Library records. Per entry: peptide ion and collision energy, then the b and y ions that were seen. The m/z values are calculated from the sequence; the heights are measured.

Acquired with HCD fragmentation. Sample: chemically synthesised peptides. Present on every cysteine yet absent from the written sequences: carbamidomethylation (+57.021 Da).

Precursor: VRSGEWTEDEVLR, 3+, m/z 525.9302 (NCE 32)
175.119, 197 y1
256.177, 48 b2
265.140, 9 b5 2+
288.203, 203 y2
343.209, 8 b3
358.180, 60 b6 2+
387.271, 295 y3
400.230, 35 b4
408.704, 47 b7 2+
431.219, 22 y7 2+
516.314, 385 y4
529.273, 745 b5
631.341, 999 y5
715.352, 797 b6
760.384, 715 y6
816.400, 171 b7
861.431, 258 y7
945.442, 60 b8
1060.469, 41 b9
1189.512, 23 b10

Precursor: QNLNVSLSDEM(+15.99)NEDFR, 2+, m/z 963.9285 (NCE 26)
175.119, 88 y1
243.109, 332 b2
322.187, 377 y2
356.193, 292 b3
437.214, 125 y3
470.236, 239 b4
566.257, 72 y4
569.304, 260 b5
656.336, 71 b6
680.300, 102 y5
729.314, 13 y12 2+
769.420, 80 b7
786.336, 17 y13 2+
827.335, 121 y6
842.878, 71 y14 2+
856.452, 26 b8
956.378, 190 y7
971.479, 31 b9
1071.405, 280 y8
1100.522, 9 b10
1158.437, 871 y9
1271.521, 296 y10
1358.553, 999 y11
1457.621, 181 y12
1571.664, 152 y13
1684.748, 38 y14

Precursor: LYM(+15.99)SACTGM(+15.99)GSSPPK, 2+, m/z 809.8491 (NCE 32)
147.113, 34 y1
244.166, 208 y2
277.155, 256 b2
341.218, 999 y3
424.190, 203 b3
428.250, 187 y4
511.222, 46 b4
515.282, 39 y5
554.742, 12 y11 2+
572.304, 159 y6
582.259, 56 b5
671.775, 124 y13 2+
719.339, 58 y7
742.290, 10 b6
753.307, 47 y14 2+
776.361, 277 y8
877.408, 317 y9
1037.439, 586 y10
1108.476, 292 y11
1195.508, 546 y12
1342.544, 111 y13

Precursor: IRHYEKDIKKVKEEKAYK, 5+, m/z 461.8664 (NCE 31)
147.113, 145 y1
191.110, 5 y3 2+
204.129, 48 b3 2+
255.158, 14 y4 2+
270.192, 84 b2
285.661, 23 b4 2+
310.176, 102 y2
314.831, 6 b7 3+
319.679, 63 y5 2+
332.190, 5 y8 3+
350.182, 65 b5 2+
374.889, 36 y9 3+
381.213, 125 y3
384.200, 10 y6 2+
395.224, 80 b9 3+
407.251, 223 b3
414.230, 120 b6 2+
417.587, 42 y10 3+
437.923, 73 b10 3+
448.248, 88 y7 2+
455.282, 636 y11 3+
470.945, 41 b11 3+
471.743, 999 b7 2+
493.624, 15 y12 3+
497.782, 118 y8 2+
509.308, 44 y4
513.644, 29 b12 3+
528.285, 78 b8 2+
536.322, 40 y13 3+
556.658, 69 b13 3+
561.830, 304 y9 2+
570.315, 68 b4
579.337, 27 y14 3+
592.333, 55 b9 2+
599.672, 27 b14 3+
625.877, 136 y10 2+
633.691, 22 y15 3+
638.351, 31 y5
642.370, 25 b15 3+
656.380, 16 b10 2+
666.049, 27 b16 3+
699.357, 108 b5
705.914, 10 b11 2+
731.411, 8 y17 3+
739.932, 25 y12 2+
767.393, 58 y6
827.452, 12 b6
895.488, 39 y7
899.005, 6 b14 2+
942.479, 50 b7
994.557, 34 y8
1055.563, 8 b8
1122.652, 6 y9

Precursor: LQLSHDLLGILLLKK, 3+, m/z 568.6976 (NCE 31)
147.113, 100 y1
242.150, 484 b2
251.192, 11 y4 2+
275.208, 153 y2
290.166, 7 b5 2+
307.734, 84 y5 2+
347.680, 145 b6 2+
355.234, 36 b3
364.276, 43 y6 2+
388.292, 161 y3
392.786, 98 y7 2+
404.222, 87 b7 2+
442.266, 4 b4
449.328, 51 y8 2+
460.764, 12 b8 2+
489.274, 57 b9 2+
501.376, 263 y4
505.870, 14 y9 2+
545.816, 60 b10 2+
563.384, 15 y10 2+
579.325, 11 b5
602.358, 26 b11 2+
614.460, 362 y5
631.913, 255 y11 2+
658.900, 12 b12 2+
675.429, 344 y12 2+
694.352, 141 b6
727.544, 74 y6
731.971, 999 y13 2+
784.565, 532 y7
796.001, 186 y14 2+
807.436, 267 b7
897.650, 148 y8
920.520, 53 b8
977.541, 218 b9
1010.734, 55 y9
1090.625, 85 b10
1125.760, 63 y10
1203.710, 25 b11
1262.819, 7 y11
1316.794, 17 b12
1349.851, 7 y12
1429.878, 4 b13

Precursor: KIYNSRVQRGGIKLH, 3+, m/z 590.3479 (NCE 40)
156.077, 999 y1
242.186, 23 b2
269.161, 92 y2
397.256, 6 y3
405.250, 6 b3
573.331, 20 b9 2+
624.383, 6 y6
625.876, 8 y11 2+
630.352, 50 b11 2+
682.897, 18 y12 2+
686.894, 98 b12 2+
750.942, 356 b13 2+
762.426, 7 b6
764.429, 177 y13 2+
807.484, 63 b14 2+
820.971, 102 y14 2+

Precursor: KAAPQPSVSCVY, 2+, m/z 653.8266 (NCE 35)
182.081, 999 y1
200.139, 52 b2
271.176, 345 b3
281.150, 355 y2
340.690, 161 b7 2+
368.229, 41 b4
390.224, 46 b8 2+
433.740, 86 b9 2+
441.180, 45 y3
496.288, 917 b5
513.755, 37 b10 2+
528.212, 32 y4
593.341, 28 b6
680.373, 225 b7
779.441, 430 b8
811.365, 202 y7
866.473, 234 b9
1026.504, 512 b10
1036.477, 31 y9
1125.572, 125 b11

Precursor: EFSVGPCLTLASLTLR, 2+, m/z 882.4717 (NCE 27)
175.119, 38 y1
277.118, 86 b2
288.203, 30 y2
364.150, 152 b3
389.251, 79 y3
463.219, 25 b4
502.335, 48 y4
520.240, 47 b5
574.329, 3 y10 2+
589.367, 148 y5
622.855, 414 y11 2+
651.366, 333 y12 2+
660.404, 196 y6
700.900, 220 y13 2+
744.416, 152 y14 2+
773.488, 145 y7
777.324, 4 b7
817.950, 14 y15 2+
874.536, 318 y8
890.408, 17 b8
987.620, 132 y9
991.455, 6 b9
1104.539, 6 b10
1147.650, 47 y10
1175.577, 5 b11
1244.703, 549 y11
1301.725, 999 y12
1400.793, 70 y13
1487.825, 53 y14